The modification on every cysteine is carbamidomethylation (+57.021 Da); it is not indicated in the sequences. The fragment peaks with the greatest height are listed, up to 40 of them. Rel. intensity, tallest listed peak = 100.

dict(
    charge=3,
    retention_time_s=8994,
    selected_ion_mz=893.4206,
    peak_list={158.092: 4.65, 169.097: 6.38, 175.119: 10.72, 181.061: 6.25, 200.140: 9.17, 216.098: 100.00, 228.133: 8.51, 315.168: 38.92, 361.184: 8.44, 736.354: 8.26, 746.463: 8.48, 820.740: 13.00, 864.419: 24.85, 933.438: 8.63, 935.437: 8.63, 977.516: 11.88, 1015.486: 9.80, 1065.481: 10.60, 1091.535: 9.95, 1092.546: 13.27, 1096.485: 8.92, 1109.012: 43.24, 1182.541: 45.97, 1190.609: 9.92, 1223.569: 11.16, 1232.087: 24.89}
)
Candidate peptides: {"SQVFSTYQDNQPAVNIQVFEGER, carrying a sodium ion in place of a proton (+21.982 Da) at an undetermined site": "very likely, 90%"}
Fragment annotation:
m/z 158.092: y1-NH3
m/z 169.097: int PA
m/z 175.119: y1
m/z 200.140: int QV-CO
m/z 216.098: b2
m/z 228.133: int QV
m/z 315.168: b3
m/z 361.184: y3
m/z 736.354: y6
m/z 864.419: y7
m/z 933.438: y16(2+)
m/z 977.516: y8
m/z 1065.481: y18(2+)
m/z 1091.535: y9
m/z 1092.546: y9 isotope
m/z 1109.012: y19(2+)
m/z 1182.541: y20(2+)
m/z 1190.609: y10
m/z 1223.569: y21-NH3(2+)
m/z 1232.087: y21(2+)

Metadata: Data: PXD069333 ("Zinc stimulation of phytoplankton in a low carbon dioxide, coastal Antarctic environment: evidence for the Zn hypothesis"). Shipboard incubation experiments with natural coastal Antarctic phytoplankton communities tested whether zinc, iron and vitamin B12 limit growth. Seawater was amended with iron, zinc, B12, combinations, or the iron chelator desferrioxamine B, and the biomass was analysed by metaproteomics to detect zinc and iron stress proteins. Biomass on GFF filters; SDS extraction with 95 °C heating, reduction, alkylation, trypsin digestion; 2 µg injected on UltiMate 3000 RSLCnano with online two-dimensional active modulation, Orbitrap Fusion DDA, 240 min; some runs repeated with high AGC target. Sample conditions: organism: marine phytoplankton community (marine metagenome); material: seawater particulate biomass on GFF filter; setting: coastal Antarctic surface ocean, shipboard incubation. Enzyme used for proteolysis: trypsin. Mass spectrometer used: Orbitrap Fusion.